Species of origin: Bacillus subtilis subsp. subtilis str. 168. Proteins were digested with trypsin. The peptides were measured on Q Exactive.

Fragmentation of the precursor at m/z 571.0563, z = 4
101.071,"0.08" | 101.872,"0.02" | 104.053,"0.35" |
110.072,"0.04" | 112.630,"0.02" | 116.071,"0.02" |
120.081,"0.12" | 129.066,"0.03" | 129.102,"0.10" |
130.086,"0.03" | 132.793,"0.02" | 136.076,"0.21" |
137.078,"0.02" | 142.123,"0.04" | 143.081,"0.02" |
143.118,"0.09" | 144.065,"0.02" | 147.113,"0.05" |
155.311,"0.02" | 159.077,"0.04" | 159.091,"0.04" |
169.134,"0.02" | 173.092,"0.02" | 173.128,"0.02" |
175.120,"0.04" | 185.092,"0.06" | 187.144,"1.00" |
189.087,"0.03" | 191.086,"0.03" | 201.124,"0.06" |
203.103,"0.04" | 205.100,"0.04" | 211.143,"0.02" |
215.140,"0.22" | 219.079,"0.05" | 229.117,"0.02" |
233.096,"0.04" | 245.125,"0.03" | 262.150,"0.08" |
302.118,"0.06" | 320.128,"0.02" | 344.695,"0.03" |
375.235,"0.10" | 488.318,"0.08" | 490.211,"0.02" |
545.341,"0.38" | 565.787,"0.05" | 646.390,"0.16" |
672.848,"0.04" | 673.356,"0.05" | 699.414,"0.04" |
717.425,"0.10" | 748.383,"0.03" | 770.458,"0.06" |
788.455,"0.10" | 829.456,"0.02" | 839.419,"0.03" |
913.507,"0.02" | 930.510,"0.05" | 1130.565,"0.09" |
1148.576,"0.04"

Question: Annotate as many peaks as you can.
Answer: {"imm. M": 104.05, "imm. Y": 136.08, "imm. Y isotope": 137.08, "int AA": 143.08, "int TG": 159.08, "int AT": 173.09, "int IS-CO": 173.13, "y1": 175.12, "a2": 187.14, "int MS-CO": 191.09, "int IS": 201.12, "int TM-CO": 205.10, "int PI": 211.14, "b2": 215.14, "int MS": 219.08, "int TM": 233.10, "y2-NH3": 245.13, "y2": 262.15, "int TMS-H2O": 302.12, "int TMS": 320.13, "y3": 375.24, "y4": 488.32, "y5": 545.34, "y6": 646.39, "b12-H2O 2+": 672.85, "b12-NH3 2+": 673.36, "y7-H2O": 699.41, "y7": 717.43, "y8-H2O": 770.46, "y8": 788.46, "b8": 930.51}

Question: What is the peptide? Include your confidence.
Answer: TIYADRPIITMSMAATGLISR [99%]